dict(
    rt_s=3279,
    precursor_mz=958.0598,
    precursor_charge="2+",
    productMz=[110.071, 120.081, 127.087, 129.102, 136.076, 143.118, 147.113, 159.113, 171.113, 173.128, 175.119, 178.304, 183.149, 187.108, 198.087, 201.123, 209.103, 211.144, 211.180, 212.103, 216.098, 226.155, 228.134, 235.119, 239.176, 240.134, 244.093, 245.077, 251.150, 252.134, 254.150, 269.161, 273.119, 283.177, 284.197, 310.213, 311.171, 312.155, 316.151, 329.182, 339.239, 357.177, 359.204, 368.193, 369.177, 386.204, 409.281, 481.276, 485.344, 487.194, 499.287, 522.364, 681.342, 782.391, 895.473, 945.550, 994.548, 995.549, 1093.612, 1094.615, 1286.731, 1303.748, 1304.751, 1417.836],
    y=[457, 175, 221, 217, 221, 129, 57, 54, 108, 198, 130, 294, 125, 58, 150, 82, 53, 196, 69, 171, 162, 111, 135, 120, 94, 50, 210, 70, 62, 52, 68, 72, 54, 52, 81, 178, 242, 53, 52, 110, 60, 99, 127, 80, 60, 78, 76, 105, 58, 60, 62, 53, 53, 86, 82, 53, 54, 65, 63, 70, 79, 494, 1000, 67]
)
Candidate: GIINTIPLVVLTGQHPSR (firm)
Calculated mass: 1914.1051 Da; Error: -0.0 ppm; Share of listed intensity explained: 35%; Backbone bonds with an ion: 11 of 17; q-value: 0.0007; Order taken from the database: G1-I2, N4-T5, P7-L8, G13-H15, P16-S17
Fragment matches: 110.07 immonium H, 143.12 a2, 171.11 b2, 175.12 y1, 284.20 b3, 310.21 int PLV, 311.17 int INT-H2O, 329.18 int INT, 359.20 y3, 409.28 int PLVV, 481.28 b5-H2O, 499.29 b5, 522.36 int PLVVL, 681.34 y6, 782.39 y7, 895.47 y8, 994.55 y9, 995.55 y9+i, 1093.61 y10, 1094.62 y10+i, 1286.73 y12-NH3, 1303.75 y12

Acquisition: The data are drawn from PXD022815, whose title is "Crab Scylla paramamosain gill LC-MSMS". Sample organism: Scylla paramamosain. Digest: trypsin. Setup: Orbitrap Fusion Lumos, HCD.